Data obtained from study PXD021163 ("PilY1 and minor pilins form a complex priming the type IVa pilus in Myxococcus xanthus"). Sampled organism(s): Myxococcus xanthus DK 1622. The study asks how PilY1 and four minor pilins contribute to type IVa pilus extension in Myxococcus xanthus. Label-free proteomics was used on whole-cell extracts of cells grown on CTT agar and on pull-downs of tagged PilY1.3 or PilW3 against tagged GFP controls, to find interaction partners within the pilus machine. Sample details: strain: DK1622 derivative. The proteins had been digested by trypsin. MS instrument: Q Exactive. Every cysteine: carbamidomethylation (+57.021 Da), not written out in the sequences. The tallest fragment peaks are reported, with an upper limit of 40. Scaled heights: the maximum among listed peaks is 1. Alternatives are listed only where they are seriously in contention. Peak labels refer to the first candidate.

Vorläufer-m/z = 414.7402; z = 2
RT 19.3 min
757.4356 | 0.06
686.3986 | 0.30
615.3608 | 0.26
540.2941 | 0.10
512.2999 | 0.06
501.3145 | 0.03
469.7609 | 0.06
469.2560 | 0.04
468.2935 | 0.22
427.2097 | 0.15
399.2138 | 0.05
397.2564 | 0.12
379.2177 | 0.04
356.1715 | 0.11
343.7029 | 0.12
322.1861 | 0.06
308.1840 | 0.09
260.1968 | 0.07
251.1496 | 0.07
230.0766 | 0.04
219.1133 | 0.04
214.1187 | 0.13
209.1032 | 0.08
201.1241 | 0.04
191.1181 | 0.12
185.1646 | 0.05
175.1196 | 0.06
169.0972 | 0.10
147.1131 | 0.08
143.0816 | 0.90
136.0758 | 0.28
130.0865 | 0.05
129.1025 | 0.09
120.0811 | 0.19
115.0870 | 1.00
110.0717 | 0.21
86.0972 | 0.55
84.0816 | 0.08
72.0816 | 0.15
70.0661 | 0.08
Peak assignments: a2 115.0870, b2 143.0816, L/I immonium 86.0972, y6 686.3986, y5 615.3608, y4 468.2935, H immonium 110.0717, F immonium 120.0811, int(AFAH) 427.2097, b3 214.1187, int(AF-CO) 191.1181, y3 397.2564, y6^2 343.7029, int(FAH) 356.1715, y5^2 308.1840, y1-H2O 129.1025, int(AH) 209.1032, K-NH3 immonium 84.0816, y1 147.1131, int(HL) 251.1496, y2 260.1968, y7 757.4356, int(AHL) 322.1861, y1-NH3 130.0865, y7^2 379.2177, int(AF) 219.1133, int(FAHL) 469.2560
Candidates:
1. AAAFAHLK, 99%
Formula: C39H61N11O9
Monoisotopic mass: 827.4654 Da
Precursor mass error: +0.6 ppm
Explained intensity: 83%
Bond coverage: 7 of 7
Precursor neutral mass: 827.466 Da